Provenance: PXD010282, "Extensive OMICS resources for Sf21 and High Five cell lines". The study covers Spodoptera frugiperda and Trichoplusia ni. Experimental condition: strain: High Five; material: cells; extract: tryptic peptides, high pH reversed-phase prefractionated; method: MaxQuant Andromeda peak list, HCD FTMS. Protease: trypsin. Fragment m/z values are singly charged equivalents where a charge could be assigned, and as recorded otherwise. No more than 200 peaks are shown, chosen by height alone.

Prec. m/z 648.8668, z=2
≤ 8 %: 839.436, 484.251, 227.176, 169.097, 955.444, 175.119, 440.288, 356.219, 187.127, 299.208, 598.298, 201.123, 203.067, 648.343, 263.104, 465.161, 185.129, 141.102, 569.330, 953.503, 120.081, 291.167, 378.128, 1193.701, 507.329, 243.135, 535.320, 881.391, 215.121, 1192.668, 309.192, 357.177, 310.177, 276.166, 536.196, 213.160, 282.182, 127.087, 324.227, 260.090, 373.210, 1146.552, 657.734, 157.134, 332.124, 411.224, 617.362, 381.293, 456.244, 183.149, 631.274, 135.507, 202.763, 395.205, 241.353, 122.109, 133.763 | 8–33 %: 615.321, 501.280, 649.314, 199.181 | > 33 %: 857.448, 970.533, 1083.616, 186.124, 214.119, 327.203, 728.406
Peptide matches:
- NVLIEINPQTR	confident, 99%
Formula: C56H97N17O18 | Observed mass: 1295.719 Da | Order not fixed by the main ion series: N1-V2, P8-Q9
Matched peaks: 175.119 (y1); 186.124 (a2); 187.127 (a2 iso1); 199.181 (int(LI-28)); 213.160 (int(VL)); 214.119 (b2); 215.121 (b2 iso1); 227.176 (int(LI)); 243.135 (int(IE)); 276.166 (y2); 299.208 (a3); 309.192 (b3-18); 310.177 (b3-17); 327.203 (b3); 356.219 (int(LIE)); 357.177 (int(EIN)); 440.288 (b4); 484.251 (y4-17); 501.280 (y4); 569.330 (b5); 598.298 (y5-17); 615.321 (y5); 728.406 (y6); 839.436 (y7-18); 857.448 (y7); 953.503 (y8-17); 970.533 (y8); 1083.616 (y9)